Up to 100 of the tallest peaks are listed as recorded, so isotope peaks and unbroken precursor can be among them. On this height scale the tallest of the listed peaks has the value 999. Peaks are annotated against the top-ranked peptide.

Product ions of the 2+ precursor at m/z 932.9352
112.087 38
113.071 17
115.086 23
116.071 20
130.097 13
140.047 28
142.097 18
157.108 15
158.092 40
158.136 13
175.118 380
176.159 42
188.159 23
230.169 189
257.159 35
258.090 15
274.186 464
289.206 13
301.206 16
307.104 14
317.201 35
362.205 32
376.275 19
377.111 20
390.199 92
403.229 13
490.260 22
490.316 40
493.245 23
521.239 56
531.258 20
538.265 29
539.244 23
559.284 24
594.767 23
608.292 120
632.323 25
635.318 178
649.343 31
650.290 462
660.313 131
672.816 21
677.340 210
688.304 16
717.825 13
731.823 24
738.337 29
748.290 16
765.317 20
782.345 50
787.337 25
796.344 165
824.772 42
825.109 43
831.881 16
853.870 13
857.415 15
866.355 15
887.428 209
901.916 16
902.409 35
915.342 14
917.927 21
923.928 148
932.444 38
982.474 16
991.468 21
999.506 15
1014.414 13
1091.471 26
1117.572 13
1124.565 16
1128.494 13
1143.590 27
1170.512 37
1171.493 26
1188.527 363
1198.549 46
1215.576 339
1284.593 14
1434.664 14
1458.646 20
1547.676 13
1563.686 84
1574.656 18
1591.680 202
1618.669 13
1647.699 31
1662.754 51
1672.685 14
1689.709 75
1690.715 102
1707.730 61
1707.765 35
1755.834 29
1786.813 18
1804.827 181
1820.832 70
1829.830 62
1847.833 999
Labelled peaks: 175.12 is y1; 274.19 is y2; 403.23 is y3; 490.26 is y4; 650.29 is y5; 765.32 is y6; 1091.47 is y9; 1188.53 is y10; 594.77 is y10²⁺; 672.82 is y11²⁺; 738.34 is y12²⁺; 390.20 is b1; 521.24 is b2; 677.34 is b3; 999.51 is b6; 1215.58 is b8; 608.29 is b8²⁺; 688.30 is b9²⁺; 731.82 is b10²⁺; 1591.68 is b11; 796.34 is b11²⁺; 157.11 is y1-H2O; 158.09 is y1-NH3; 257.16 is y2-NH3; 748.29 is y6-NH3; 1170.51 is y10-H2O; 1171.49 is y10-NH3; 1458.65 is y12-NH3; 660.31 is b3-NH3; 982.47 is b6-NH3; 1198.55 is b8-NH3; 1574.66 is b11-NH3; 787.34 is b11-H2O²⁺; 362.21 is a1; 493.25 is a2; 649.34 is a3; 1563.69 is a11; 923.93 is p-H2O²⁺; 377.11 is internal TDC[+57.0215]; 539.24 is internal PPQTD; 112.09 is imm. R-NH3; 230.17 is cleaved tag
Match: [+229.1629]-C[+57.0215]MRPPQTDC[+57.0215]SEVR (99%)
Mods: a TMT 6/10/11-plex tag on the N-terminus, carbamidomethylation on C1 and carbamidomethylation on C9 | Calculated monoisotopic mass: 1863.8593 Da | Bond coverage: 11 of 12 | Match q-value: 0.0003 | From protein: Kazal-like domain-containing protein (NEMVEDRAFT_v1g205537, A7S1Y8) | Residues: 351-363 | Residues whose order the peaks leave open: P5-Q6

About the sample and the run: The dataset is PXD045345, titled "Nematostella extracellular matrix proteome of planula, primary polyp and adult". The sample derives from Nematostella vectensis. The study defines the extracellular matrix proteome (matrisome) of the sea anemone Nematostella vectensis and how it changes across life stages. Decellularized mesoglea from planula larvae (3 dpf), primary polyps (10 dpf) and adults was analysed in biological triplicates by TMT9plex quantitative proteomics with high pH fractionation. Recorded for this sample: material: decellularized mesoglea (extracellular matrix). Proteins were subjected to digestion with trypsin. The instrument was Q Exactive.